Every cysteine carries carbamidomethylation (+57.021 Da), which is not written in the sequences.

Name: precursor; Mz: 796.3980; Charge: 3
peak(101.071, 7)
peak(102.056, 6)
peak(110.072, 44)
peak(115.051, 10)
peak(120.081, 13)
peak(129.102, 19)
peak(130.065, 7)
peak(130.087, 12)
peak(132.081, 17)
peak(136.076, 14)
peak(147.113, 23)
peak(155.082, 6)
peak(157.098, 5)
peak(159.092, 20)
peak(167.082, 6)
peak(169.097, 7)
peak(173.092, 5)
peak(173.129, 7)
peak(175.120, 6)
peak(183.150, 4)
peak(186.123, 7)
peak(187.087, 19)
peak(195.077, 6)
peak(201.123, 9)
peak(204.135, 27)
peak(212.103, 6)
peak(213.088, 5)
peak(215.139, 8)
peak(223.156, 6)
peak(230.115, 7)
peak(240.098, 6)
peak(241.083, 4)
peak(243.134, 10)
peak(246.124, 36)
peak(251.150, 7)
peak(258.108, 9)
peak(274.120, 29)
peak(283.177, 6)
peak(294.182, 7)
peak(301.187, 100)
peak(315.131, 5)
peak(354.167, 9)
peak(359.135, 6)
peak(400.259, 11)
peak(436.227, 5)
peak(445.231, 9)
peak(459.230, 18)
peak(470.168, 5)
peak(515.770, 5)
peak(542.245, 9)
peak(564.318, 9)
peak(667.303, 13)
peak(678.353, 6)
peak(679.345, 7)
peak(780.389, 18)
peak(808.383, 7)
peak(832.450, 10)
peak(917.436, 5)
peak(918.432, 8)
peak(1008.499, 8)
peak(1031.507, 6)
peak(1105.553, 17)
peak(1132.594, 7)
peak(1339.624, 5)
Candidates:
  QELEANLHIYAPSLEDAQAFK: 0.90
Modified residues: none; Formula: C107H163N27O35; Calculated mass: 2386.1805 Da; Precursor mass error: -3.5 ppm; Share of listed intensity explained: 41%; Bond coverage: 8 of 20; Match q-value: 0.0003; Observed mass: 2386.172 Da; Stretches of unproven order: Q1-E2, L3-A11, S13-L14, A17-A19
Marked peaks: 110.072 = immonium H, 147.113 = y1+, 129.102 = y1-H2O+, 780.389 = b7-H2O+, 459.230 = b8-H2O++, 1105.553 = y10+, 136.076 = immonium Y, 120.081 = immonium F, 667.303 = b6-H2O+, 130.087 = y1-NH3+, 258.108 = b2+, 542.245 = internal-PSLED, 564.318 = y5+, 354.167 = b3-NH3+, 918.432 = b8-NH3+, 1008.499 = y9+, 679.345 = y6+, 808.383 = y7+, 294.182 = y2+, 101.071 = a1+, 230.115 = a2+, 240.098 = b2-H2O+, 1031.507 = b9-NH3+, 102.056 = immonium E, 515.770 = b9-H2O++, 315.131 = internal-EAN, 241.083 = b2-NH3+

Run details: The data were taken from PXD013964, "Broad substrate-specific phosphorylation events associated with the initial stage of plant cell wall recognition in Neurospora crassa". Sample origin: Neurospora crassa. Peptides were generated by digestion with trypsin. The data come from Q Exactive.